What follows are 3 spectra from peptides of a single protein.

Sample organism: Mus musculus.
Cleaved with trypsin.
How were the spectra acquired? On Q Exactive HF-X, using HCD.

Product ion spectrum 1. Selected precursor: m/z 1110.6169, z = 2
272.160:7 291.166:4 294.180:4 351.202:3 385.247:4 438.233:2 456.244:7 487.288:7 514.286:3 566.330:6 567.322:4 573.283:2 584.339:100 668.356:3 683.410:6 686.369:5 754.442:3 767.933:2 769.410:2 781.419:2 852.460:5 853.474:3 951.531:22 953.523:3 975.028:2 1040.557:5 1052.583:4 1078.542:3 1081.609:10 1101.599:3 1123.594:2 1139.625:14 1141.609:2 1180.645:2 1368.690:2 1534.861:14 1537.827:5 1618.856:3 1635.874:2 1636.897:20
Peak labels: 291.166 y3 +GSK | 487.288 y5 +PV | 584.339 y6 +P | 683.410 y7 +V | 754.442 y8 +A | 1081.609 y11 +PMV | 1534.861 y15 | 767.933 y15++ | 975.028 y19++ | 272.160 b3 +SAI | 385.247 b4 +L | 514.286 b5 +E | 686.369 b7 +AT | 1040.557 b10 +PKE | 1139.625 b11 +V | 1537.827 b15 | 769.410 b15++ | 1636.897 b16 +V | 566.330 y6-H2O | 567.322 b6-H2O | 668.356 b7-H2O | 1101.599 prec-H2O++ | 294.180 internal VPP | 351.202 internal PPVG | 438.233 internal PPVGS | 456.244 internal TPKE
Likeliest peptide: SAILEATPKEVPMVAVPPVGSK
Reliability: near certain, 99%

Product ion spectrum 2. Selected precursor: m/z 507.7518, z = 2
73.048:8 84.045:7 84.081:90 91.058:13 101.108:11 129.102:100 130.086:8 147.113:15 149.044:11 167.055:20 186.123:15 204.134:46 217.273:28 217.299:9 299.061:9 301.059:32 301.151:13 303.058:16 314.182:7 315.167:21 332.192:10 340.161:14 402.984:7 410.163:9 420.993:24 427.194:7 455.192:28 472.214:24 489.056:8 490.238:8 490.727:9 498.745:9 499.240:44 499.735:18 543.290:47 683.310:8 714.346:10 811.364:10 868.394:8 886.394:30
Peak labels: 147.113 y1 +K | 204.134 y2 +G | 332.192 y3 +Q | 543.290 y5 +PN | 714.346 y7 +GN | 886.394 y9 +GD | 186.123 b2 +KG | 301.151 b3 +D | 472.214 b5 +GN | 683.310 b7 +PN | 811.364 b8 +Q | 868.394 b9 +G | 129.102 y1-H2O | 130.086 y1-NH3 | 314.182 y3-H2O | 315.167 y3-NH3 | 340.161 b4-H2O | 455.192 b5-NH3 | 101.108 a1 | 498.745 prec-H2O++ | 499.240 prec-NH3++ | 84.045 Imm-Q-NH3 | 84.081 Imm-K-NH3
Likeliest peptide: KGDGNPNQGK
Reliability: near certain, 99%

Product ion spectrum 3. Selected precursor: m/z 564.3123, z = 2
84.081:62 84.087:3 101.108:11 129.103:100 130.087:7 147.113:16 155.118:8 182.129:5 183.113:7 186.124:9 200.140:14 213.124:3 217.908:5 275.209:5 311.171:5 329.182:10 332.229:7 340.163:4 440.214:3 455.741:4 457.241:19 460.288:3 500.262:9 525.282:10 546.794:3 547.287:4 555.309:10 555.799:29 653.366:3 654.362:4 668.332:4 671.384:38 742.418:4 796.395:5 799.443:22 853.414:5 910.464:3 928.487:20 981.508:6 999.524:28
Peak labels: 147.113 y1 +K | 275.209 y2 +K | 332.229 y3 +G | 460.288 y4 +Q | 671.384 y6 +PN | 742.418 y7 +A | 799.443 y8 +G | 928.487 y9 +E | 999.524 y10 +A | 500.262 y10++ | 200.140 b2 +KA | 329.182 b3 +E | 457.241 b5 +GA | 668.332 b7 +PN | 796.395 b8 +Q | 853.414 b9 +G | 981.508 b10 +K | 129.103 y1-H2O | 130.087 y1-NH3 | 654.362 y6-NH3 | 455.741 y9-H2O++ | 182.129 b2-H2O | 183.113 b2-NH3 | 311.171 b3-H2O | 440.214 b5-NH3 | 101.108 a1 | 555.309 prec-H2O++ | 555.799 prec-NH3++ | 186.124 internal GK | 340.163 internal PNQ | 525.282 internal PNQGK | 84.081 Imm-K-NH3
Likeliest peptide: KAEGAPNQGKK
Reliability: near certain, 99%

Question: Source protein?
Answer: Ribosome-binding protein 1 (Rrbp1, Q99PL5).